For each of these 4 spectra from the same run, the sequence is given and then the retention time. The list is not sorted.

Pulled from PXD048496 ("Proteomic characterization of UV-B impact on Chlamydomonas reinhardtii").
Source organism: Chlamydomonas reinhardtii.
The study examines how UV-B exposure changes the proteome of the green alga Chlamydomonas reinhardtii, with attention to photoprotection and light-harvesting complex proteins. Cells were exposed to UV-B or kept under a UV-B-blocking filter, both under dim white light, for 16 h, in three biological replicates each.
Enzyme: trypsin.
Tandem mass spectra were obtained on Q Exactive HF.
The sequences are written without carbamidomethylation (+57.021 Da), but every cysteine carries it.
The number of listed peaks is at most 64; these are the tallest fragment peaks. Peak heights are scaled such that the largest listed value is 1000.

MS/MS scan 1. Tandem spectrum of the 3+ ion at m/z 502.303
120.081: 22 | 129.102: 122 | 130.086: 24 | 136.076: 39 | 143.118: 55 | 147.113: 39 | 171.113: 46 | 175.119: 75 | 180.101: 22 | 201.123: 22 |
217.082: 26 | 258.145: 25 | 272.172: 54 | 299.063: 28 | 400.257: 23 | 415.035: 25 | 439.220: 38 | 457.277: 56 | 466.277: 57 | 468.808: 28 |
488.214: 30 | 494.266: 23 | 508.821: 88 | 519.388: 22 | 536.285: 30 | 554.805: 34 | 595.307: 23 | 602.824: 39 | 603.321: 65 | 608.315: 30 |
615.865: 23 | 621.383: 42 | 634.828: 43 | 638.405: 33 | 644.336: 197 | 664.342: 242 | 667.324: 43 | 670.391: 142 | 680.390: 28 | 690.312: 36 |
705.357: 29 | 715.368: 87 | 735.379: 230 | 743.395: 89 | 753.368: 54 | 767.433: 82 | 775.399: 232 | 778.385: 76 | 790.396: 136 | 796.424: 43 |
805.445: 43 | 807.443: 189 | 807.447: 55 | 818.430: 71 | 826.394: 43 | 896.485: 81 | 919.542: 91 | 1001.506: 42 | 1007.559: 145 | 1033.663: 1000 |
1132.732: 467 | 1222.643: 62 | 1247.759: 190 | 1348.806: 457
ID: GVTDVPGLKPRPIR
Conf.: 0.99
Annotated peaks: 175.119 = y_1+, 638.405 = y_5+, 468.808 = y_8++, 1033.663 = y_9+, 1132.732 = y_10+, 1247.759 = y_11+, 1348.806 = y_12+, 258.145 = b_3+, 621.383 = y_5-NH3+, 508.821 = y_9-NH3++, 615.865 = y_11-NH3++, 129.102 = a_2+, 201.123 = int(VT), 217.082 = int(TD)
Looks chimeric with: VAINTSIHNVGPGVK [z=3] - 147.113 = y_1+, 171.113 = b_2+, 400.257 = y_4+, 457.277 = y_5+, 670.391 = y_7+, 807.447 = y_8+, 1007.559 = y_10+
tR = 16.5 min

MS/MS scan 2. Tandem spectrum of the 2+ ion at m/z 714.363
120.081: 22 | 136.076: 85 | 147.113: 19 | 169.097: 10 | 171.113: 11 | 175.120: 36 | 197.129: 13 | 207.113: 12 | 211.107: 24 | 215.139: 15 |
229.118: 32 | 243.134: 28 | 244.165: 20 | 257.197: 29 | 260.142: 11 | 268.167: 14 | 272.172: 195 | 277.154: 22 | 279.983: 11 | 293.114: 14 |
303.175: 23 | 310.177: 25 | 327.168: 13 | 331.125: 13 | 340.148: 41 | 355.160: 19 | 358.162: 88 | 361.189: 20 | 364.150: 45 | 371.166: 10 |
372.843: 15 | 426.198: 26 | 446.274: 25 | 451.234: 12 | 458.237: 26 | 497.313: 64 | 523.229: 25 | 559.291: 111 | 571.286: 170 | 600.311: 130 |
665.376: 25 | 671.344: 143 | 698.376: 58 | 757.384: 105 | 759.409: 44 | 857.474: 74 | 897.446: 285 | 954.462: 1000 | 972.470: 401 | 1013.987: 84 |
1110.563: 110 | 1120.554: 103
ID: IGFGVGPEAPAEQR
Conf.: 0.90
Annotated peaks: 175.120 = y_1+, 303.175 = y_2+, 600.311 = y_5+, 671.344 = y_6+, 897.446 = y_8+, 954.462 = y_9+, 1110.563 = y_11+, 171.113 = b_2+, 757.384 = b_8+, 169.097 = int(AP), 355.160 = int(GPEA), 361.189 = int(GFGV), 426.198 = int(PAEQ), 120.081 = imm(F)
tR = 29.1 min

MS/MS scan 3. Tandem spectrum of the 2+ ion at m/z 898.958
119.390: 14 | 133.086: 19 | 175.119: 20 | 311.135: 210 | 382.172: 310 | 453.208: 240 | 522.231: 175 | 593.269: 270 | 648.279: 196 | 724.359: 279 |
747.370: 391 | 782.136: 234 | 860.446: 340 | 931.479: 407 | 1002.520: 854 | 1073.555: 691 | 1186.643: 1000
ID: (pyro)-QQAAASALAAALVQSEER
Conf.: 0.99
Annotated peaks: 175.119 = y_1+, 747.370 = y_6+, 860.446 = y_7+, 931.479 = y_8+, 1002.520 = y_9+, 1073.555 = y_10+, 1186.643 = y_11+, 311.135 = b_3+, 382.172 = b_4+, 453.208 = b_5+, 724.359 = b_8+, 522.231 = b_6-H2O+, 593.269 = b_7-H2O+
tR = 90.5 min

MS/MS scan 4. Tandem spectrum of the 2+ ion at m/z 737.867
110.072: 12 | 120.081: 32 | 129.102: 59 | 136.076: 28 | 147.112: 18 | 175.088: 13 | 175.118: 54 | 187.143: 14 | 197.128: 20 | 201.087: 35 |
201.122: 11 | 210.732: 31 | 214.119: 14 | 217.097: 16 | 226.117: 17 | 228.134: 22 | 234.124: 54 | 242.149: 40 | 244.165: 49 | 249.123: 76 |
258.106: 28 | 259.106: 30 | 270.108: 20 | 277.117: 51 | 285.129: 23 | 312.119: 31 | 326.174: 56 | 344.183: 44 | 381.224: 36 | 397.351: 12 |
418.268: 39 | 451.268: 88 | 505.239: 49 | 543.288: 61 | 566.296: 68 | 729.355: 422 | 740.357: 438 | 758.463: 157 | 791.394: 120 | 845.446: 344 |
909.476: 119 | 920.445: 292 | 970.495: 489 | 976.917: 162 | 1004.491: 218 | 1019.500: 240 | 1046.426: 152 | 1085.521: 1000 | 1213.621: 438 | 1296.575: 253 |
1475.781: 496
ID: NFKDQIYDIYR
Conf.: 0.99
Annotated peaks: 175.118 = y_1+, 451.268 = y_3+, 566.296 = y_4+, 729.355 = y_5+, 970.495 = y_7+, 1085.521 = y_8+, 1213.621 = y_9+, 505.239 = b_4+, 234.124 = a_2+, 242.149 = int(QI), 120.081 = imm(F), 136.076 = imm(Y)
tR = 39.0 min